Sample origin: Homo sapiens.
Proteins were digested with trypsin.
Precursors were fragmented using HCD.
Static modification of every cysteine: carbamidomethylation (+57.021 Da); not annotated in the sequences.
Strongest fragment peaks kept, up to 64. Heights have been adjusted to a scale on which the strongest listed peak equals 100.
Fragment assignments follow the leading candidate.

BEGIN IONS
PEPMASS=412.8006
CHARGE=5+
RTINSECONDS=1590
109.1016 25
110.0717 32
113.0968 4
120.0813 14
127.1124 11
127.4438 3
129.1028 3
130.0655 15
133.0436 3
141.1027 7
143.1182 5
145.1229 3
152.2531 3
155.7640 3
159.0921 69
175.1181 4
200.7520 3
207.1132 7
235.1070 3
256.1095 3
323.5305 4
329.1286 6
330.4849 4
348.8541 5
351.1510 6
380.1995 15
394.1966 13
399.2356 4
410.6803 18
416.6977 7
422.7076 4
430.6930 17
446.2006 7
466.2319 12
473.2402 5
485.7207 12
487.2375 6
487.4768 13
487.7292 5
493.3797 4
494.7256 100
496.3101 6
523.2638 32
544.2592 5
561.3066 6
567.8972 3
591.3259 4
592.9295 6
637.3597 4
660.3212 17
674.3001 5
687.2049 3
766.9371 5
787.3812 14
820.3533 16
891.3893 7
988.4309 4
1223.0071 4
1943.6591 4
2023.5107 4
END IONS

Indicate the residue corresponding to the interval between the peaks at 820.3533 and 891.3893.
A residue mass of 71.0371, that of alanine (A), matches the observed gap of 71.0360.

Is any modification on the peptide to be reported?
No reportable modification.

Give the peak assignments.
mz,ion
494.7256,y8 2+
159.0921,W immonium
523.2638,y4
110.0717,H immonium
410.6803,y6 2+
660.3212,y5
820.3533,y6
120.0813,F immonium
787.3812,b7
394.1966,b7 2+
485.7207,y8-H2O 2+
891.3893,y7
446.2006,y7 2+
207.1132,int SF-CO
592.9295,y14 3+
487.2375,b8 2+
329.1286,int PAC
544.2592,y9 2+
143.1182,a2
175.1181,y1
235.1070,int SF
133.0436,C(cam) immonium

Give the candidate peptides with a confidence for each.
* LGLHDNHWVPACHSFNR [secure]

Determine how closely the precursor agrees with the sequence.
Against the calculated m/z of 412.7992, the error is +3.5 ppm.